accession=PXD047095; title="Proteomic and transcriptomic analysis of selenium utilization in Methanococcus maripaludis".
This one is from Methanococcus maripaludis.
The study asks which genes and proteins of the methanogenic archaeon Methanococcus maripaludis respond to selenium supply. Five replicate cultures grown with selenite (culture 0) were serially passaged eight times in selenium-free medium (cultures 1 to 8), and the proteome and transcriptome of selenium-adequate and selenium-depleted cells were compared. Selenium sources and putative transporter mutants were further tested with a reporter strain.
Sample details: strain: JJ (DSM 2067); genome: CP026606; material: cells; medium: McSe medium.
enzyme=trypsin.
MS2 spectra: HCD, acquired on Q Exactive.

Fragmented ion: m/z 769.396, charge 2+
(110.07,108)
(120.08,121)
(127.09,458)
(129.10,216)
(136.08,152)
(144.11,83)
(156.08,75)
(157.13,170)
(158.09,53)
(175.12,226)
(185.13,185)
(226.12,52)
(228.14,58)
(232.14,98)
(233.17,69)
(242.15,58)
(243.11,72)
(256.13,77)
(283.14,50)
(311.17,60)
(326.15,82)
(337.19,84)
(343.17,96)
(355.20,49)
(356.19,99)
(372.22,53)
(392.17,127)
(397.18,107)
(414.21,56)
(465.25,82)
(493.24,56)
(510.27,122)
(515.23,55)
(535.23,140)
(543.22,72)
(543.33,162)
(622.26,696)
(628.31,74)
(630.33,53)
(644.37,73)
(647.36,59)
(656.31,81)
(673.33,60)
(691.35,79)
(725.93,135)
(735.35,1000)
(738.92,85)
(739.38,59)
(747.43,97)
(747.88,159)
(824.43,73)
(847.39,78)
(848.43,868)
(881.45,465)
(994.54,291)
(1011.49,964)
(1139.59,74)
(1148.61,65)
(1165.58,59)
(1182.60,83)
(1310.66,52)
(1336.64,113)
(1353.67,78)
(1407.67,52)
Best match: IAGNKYILSE[+57.0215]C[+57.0215]GR
Assignment confidence: 70%
Competing matches: none
Precursor neutral mass: 1536.777 Da
Fragment annotation:
175.12,y(1)
232.14,y(2)
392.17,y(3)
1182.60,y(9)
1353.67,y(11)
185.13,b(2)
242.15,b(3)
356.19,b(4)
647.36,b(6)
158.09,y(1)-NH3
1165.58,y(9)-NH3
1336.64,y(11)-NH3
1407.67,y(12)-NH3
630.33,b(6)-NH3
673.33,b(12)-H2O 2+
157.13,a(2)
136.08,Y immonium